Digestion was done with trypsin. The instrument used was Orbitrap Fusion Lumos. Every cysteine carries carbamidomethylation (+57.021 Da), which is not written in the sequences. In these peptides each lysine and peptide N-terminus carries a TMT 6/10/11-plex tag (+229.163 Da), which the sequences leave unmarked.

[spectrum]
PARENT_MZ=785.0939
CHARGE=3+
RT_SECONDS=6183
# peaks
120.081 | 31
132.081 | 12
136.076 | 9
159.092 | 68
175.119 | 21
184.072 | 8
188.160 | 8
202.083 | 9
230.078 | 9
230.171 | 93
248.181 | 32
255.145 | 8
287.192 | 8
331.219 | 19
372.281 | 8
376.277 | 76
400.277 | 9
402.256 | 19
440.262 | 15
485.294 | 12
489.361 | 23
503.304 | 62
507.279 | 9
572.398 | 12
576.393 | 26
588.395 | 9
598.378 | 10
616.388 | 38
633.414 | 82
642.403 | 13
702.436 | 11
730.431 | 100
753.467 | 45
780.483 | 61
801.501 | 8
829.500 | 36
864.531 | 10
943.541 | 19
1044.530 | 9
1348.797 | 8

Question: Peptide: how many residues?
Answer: The peptide has 18 residues.

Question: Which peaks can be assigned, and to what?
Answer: 376.28 is y1; 489.36 is y2; 576.39 is y3; 633.41 is y4; 780.48 is y5; 331.22 is b1; 402.26 is b2; 503.30 is b3; 616.39 is b4; 730.43 is b5; 829.50 is b6; 943.54 is b7; 485.29 is b3-H2O; 598.38 is b4-H2O; 588.40 is a4; 702.44 is a5; 801.50 is a6; 184.07 is int. NS-H2O; 202.08 is int. NS; 230.08 is int. ND; 120.08 is imm. F; 159.09 is imm. W; 230.17 is whole tag

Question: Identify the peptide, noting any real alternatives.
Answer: TATINVNSANDGWFGSLK
Est. probability: 0.99

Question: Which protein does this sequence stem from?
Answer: Tight junction protein 2 (Tjp2, Q9Z0U1), residues 837 to 854.